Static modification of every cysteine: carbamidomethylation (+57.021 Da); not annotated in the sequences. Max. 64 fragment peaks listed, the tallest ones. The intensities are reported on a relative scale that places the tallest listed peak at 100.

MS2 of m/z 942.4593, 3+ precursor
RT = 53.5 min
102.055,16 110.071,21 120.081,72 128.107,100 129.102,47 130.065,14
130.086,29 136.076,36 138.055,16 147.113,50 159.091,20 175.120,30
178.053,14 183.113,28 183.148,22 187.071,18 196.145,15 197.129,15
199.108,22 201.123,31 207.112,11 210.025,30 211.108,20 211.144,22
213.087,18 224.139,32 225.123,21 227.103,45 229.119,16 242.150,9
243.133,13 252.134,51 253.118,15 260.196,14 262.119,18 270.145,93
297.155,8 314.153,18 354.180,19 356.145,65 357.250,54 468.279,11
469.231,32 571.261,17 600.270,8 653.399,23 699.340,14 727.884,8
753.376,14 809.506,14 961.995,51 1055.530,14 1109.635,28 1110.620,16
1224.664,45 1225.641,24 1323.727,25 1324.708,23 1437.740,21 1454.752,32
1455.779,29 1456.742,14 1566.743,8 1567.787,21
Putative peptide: [+42.0106]-LNFNGEGEPEELMVDNWRPAQPLK
How sure: 0.90
Elemental formula: C125H189N33O40S
Precursor mass error: +2.5 ppm
Backbone bonds with an ion: 11 of 23
Source protein: Carbonic anhydrase 2 (CA2, P00918)
Peak identities: imm. E 102.055, imm. F 120.081, a1 128.107, y1-H2O 129.102, y1-NH3 130.086, y1 147.113, imm. W 159.091, internal PL-CO 183.148, internal GE 187.071, internal EP-CO 199.108, internal PL 211.144, internal EL-H2O 225.123, internal EP 227.103, a2 242.150, internal EL 243.133, b2-H2O 252.134, b2-NH3 253.118, y2 260.196, internal NF 262.119, b2 270.145, internal PAQ 297.155, internal EPE 356.145, y3 357.250, y4-NH3 468.279, internal PEEL 469.231, b5-NH3 571.261, internal PEELM 600.270, y6 653.399, internal PEELMV 699.340, y12++ 727.884, y7 809.506, y16++ 961.995, y9 1109.635, y10 1224.664, y11 1323.727, y12-NH3 1437.740, y12 1454.752

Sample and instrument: Sample organism: Homo sapiens. The sample: material: ejaculated spermatozoa. The protease here was trypsin. Precursor fragmentation: HCD.